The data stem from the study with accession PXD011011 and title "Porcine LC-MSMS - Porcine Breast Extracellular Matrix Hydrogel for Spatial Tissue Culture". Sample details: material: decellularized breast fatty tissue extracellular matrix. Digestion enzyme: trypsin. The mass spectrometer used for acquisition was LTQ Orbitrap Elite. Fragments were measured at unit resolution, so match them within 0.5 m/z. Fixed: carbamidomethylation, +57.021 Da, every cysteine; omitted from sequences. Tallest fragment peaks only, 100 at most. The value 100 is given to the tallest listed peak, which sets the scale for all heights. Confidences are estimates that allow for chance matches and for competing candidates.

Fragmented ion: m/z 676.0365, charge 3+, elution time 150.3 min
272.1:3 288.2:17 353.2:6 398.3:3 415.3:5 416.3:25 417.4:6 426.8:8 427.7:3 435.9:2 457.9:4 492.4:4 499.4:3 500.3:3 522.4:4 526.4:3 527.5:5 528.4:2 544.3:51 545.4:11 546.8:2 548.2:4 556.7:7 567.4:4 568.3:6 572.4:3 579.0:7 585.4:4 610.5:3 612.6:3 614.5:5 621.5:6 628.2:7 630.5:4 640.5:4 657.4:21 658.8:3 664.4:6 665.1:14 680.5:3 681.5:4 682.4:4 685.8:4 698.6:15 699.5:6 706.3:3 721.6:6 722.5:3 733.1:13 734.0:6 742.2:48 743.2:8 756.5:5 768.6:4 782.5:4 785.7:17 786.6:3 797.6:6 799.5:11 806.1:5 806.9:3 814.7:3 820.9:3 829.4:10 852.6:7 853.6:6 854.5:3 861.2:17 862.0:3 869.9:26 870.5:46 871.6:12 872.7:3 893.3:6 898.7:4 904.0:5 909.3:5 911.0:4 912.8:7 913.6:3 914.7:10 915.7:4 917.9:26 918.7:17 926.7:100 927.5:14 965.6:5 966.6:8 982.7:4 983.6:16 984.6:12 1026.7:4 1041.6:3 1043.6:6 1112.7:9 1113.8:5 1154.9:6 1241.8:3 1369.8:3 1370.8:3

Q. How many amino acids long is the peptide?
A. The peptide is 17 residues long.

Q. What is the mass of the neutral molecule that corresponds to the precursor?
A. 2025.088 Da, obtained as 3 × (m/z − 1.00728).

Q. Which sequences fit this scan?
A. QIQSQITALEEQLQQIR
Chance of being right: 0.99

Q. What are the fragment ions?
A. 288.2 -> y2, 416.3 -> y3, 544.3 -> y4, 657.4 -> y5, 914.7 -> y7, 1043.6 -> y8, 522.4 -> y8++, 579.0 -> y9++, 614.5 -> y10++, 665.1 -> y11++, 721.6 -> y12++, 829.4 -> y14++, 585.4 -> b5, 698.6 -> b6, 799.5 -> b7, 870.5 -> b8, 983.6 -> b9, 492.4 -> b9++, 1112.7 -> b10, 1241.8 -> b11, 1369.8 -> b12, 742.2 -> b13++, 869.9 -> b15++, 926.7 -> b16++, 398.3 -> y3-H2O, 640.5 -> y5-NH3, 568.3 -> b5-NH3, 426.8 -> b8-H2O++, 965.6 -> b9-H2O, 733.1 -> b13-H2O++, 861.2 -> b15-H2O++, 785.7 -> y13++ or y6, 417.4 -> y3 M+1, 545.4 -> y4 M+1, 699.5 -> b6 M+1, 871.6 -> b8 M+1, 915.7 -> y7 M+1, 984.6 -> b9 M+1, 1113.8 -> b10 M+1

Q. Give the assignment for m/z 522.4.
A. m/z 522.4 represents y8++, namely the last 8 residues (EEQLQQIR), charge 2+.

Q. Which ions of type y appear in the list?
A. y2, y3, y4, y5, y7, y8, y9, y10, y11, y12 and y14.

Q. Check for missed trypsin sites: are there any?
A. No.

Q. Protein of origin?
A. Keratin, type I cytoskeletal 10 (KRT10, I3LDS3), residues 418 to 434; it is shared, with other genes numbering 12.